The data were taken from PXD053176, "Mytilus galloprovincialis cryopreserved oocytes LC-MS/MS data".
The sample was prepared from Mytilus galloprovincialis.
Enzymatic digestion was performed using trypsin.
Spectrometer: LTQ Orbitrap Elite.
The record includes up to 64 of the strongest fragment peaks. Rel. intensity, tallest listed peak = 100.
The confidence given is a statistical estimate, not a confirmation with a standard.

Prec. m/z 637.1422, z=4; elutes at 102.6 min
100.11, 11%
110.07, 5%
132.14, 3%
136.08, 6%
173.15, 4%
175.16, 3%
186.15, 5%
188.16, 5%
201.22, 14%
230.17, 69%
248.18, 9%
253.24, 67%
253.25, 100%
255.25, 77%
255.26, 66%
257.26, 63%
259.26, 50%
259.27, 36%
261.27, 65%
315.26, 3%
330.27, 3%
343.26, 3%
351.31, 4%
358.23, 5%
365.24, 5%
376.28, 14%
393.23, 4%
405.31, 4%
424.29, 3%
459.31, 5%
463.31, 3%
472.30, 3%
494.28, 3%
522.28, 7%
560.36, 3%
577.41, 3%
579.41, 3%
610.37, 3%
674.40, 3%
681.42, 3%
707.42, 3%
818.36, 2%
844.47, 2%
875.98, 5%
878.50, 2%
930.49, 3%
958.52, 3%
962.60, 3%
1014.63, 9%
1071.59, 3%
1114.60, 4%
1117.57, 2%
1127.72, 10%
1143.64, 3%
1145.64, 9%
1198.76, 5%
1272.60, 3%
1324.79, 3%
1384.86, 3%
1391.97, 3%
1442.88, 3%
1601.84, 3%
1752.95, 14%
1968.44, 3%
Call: [TMT6plex]-QK[TMT6plex]VEALAQSAVDNK[TMT6plex]K[TMT6plex] (prob. 0.90)
PTMs: a TMT 6/10/11-plex tag on the N-terminus, a TMT 6/10/11-plex tag on K2, a TMT 6/10/11-plex tag on K14 and a TMT 6/10/11-plex tag on K15
Cleavages seen: 10 of 14
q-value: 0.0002
From protein: Structural maintenance of chromosomes protein (MGAL_10B034073, A0A8B6DBH7)
Organism: Mytilus galloprovincialis
Neutral mass: 2544.540 Da
Annotation:
230.17: tag ion
358.23: b1
376.28: y1
424.29: y3²⁺
472.30: b4²⁺
610.37: y7²⁺
674.40: y8²⁺
707.42: b9²⁺
962.60: y4
1014.63: b5
1127.72: b6
1198.76: b7